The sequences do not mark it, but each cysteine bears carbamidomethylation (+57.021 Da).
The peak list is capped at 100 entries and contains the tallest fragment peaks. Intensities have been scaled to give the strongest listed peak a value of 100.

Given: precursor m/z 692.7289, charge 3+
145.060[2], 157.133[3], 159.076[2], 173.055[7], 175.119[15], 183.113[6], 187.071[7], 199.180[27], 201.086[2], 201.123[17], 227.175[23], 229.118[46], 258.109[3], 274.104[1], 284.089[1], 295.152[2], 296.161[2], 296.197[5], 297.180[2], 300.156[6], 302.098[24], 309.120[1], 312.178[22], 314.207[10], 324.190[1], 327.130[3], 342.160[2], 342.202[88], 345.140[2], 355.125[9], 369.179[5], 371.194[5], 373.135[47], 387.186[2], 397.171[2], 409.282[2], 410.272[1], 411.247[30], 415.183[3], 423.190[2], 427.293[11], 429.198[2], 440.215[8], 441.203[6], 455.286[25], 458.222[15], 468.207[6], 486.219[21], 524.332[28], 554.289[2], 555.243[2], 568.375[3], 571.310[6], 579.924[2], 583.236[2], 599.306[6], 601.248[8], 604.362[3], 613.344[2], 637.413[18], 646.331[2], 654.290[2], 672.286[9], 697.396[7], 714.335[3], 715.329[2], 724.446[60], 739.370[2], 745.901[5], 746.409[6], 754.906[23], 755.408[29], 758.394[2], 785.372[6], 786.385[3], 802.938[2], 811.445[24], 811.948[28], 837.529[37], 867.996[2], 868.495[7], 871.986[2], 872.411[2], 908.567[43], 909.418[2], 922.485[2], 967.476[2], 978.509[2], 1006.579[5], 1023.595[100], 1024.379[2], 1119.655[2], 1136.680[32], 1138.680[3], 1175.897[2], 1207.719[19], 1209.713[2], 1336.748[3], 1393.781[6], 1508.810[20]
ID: LDILIN[+0.9840]GEAIDALSLIVHR (prob. 0.99)
Mods: deamidation on N6; Calculated mass: 2075.1627 Da; Precursor error: +1.1 ppm; Matched intensity: 83%; Bond coverage: 17 of 18; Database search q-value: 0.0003; Precursor neutral mass: 2075.165 Da; Order not shown by the fragments: L1-D2
Ions assigned:
175.12 → y_1+ +R
312.18 → y_2+ +H
411.25 → y_3+ +V
524.33 → y_4+ +I
637.41 → y_5+ +L
724.45 → y_6+ +S
837.53 → y_7+ +L
908.57 → y_8+ +A
1023.60 → y_9+ +D
1136.68 → y_10+ +I
1207.72 → y_11+ +A
604.36 → y_11++
1336.75 → y_12+ +E
1393.78 → y_13+ +G
697.40 → y_13++
1508.81 → y_14+ +N[+0.9840]
754.91 → y_14++
811.45 → y_15++ +I
868.00 → y_16++ +L
229.12 → b_2+ +LD
342.20 → b_3+ +I
455.29 → b_4+ +L
568.38 → b_5+ +I
295.15 → y_2-NH3+
1006.58 → y_9-NH3+
1119.66 → y_10-NH3+
745.90 → y_14-H2O++
802.94 → y_15-NH3++
324.19 → b_3-H2O+
922.49 → b_9-H2O+
201.12 → a_2+
314.21 → a_3+
427.29 → a_4+
145.06 → internal N[+0.9840]G-CO
159.08 → internal GE-CO
173.06 → internal N[+0.9840]G
187.07 → internal GE
199.18 → internal IL-CO
201.09 → internal EA
227.18 → internal IL
258.11 → internal GEA
284.09 → internal N[+0.9840]GE-H2O
300.16 → internal AID
302.10 → internal N[+0.9840]GE
371.19 → internal GEAI
373.14 → internal N[+0.9840]GEA
387.19 → internal DALS
415.18 → internal IN[+0.9840]GE
429.20 → internal EAID
755.41 → y_14++ M+1
811.95 → y_15++ M+1

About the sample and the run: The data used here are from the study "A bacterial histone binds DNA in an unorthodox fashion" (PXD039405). Recorded for this sample: organism: Bdellovibrio bacteriovorus; material: cells; extract: whole cell extract; method: Q Exactive, HCD, 120 min gradient. The proteins had been digested by trypsin. The experiment used HCD for fragmentation.